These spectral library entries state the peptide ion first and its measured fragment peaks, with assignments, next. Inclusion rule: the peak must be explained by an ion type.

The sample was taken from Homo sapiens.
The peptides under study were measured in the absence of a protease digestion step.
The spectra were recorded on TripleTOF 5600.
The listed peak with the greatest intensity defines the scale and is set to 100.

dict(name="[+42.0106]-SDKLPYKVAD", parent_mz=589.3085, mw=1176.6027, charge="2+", peak_list=[(134.046, 14, "y1"), (205.086, 12, "y2"), (355.163, 24, "b3-H2O"), (373.174, 14, "b3"), (389.216, 45, "internal PYK"), (432.247, 21, "y4"), (468.250, 43, "b4-H2O"), (486.254, 100, "b4"), (487.275, 14, "b8++"), (488.289, 51, "internal PYKV"), (502.297, 26, "internal KLPY"), (522.786, 31, "b9++"), (692.357, 73, "y6"), (728.354, 14, "b6-H2O"), (805.442, 10, "y7"), (874.472, 11, "b7"), (915.507, 11, "y8-H2O"), (945.556, 11, "a8"), (973.524, 17, "b8")])
Certainty: secure